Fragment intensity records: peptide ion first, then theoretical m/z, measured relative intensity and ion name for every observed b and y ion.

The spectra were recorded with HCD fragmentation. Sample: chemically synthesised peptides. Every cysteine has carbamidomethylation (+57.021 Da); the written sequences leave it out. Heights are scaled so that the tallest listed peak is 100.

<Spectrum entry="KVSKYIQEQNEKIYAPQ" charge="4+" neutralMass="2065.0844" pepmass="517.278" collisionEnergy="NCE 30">
<mass>147.076 228.171 244.129 315.166 315.203 360.226 424.255 443.298 488.777 492.600 530.295 552.806 584.649 591.314 606.361 608.328 609.828 640.679 674.349 738.396 794.938 812.404 848.451 876.452 911.989 976.546 1347.690</mass>
<y>66 4 100 6 2 2 1 3 5 2 11 5 13 2 2 22 5 7 18 15 9 1 5 3 4 3 2</y>
<label>"y1" "b2" "y2" "y3" "b3" "b6++" "b7++" "b4" "b8++" "b12+++" "b13+++" "b9++" "b14+++" "y5" "b5" "b15+++" "b10++" "b16+++" "b11++" "b12++" "b13++" "y13++" "y7" "y14++" "b15++" "b8" "b11"</label>
</Spectrum>

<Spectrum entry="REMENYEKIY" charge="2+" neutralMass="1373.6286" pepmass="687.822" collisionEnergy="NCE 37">
<mass>182.081 286.151 295.165 412.174 417.191 423.260 540.743 546.234 597.285 660.277 823.340 952.383 1080.478</mass>
<y>4 4 6 2 8 3 2 21 22 61 37 100 35</y>
<label>"y1" "b2" "y2" "b6++" "b3" "y3" "b8++" "b4" "b9++" "b5" "b6" "b7" "b8"</label>
</Spectrum>

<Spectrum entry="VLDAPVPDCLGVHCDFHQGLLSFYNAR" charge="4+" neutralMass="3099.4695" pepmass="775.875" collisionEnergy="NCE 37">
<mass>175.119 213.160 246.156 328.187 360.199 399.224 496.277 523.262 653.339 670.331 726.873 757.363 765.358 784.386 803.700 836.051 864.402 870.447 932.931 982.465 983.531 1010.976 1040.552 1067.518 1147.533 1168.611 1205.047 1253.573 1289.615 1305.670 1452.738 1567.765 1727.796 1864.855</mass>
<y>22 64 6 100 10 9 3 16 10 20 6 60 5 2 2 15 10 42 34 4 15 23 75 10 11 49 6 32 2 16 14 7 8 6</y>
<label>"y1" "b2" "y2" "b3" "y3" "b4" "b5" "y4" "y11++" "y5" "y12++" "y6" "y19+++" "y13++" "y20+++" "y21+++" "y14++" "y7" "y15++" "y16++" "y8" "y17++" "y9" "y18++" "y19++" "y10" "y20++" "y21++" "b23++" "y11" "y12" "y13" "y14" "y15"</label>
</Spectrum>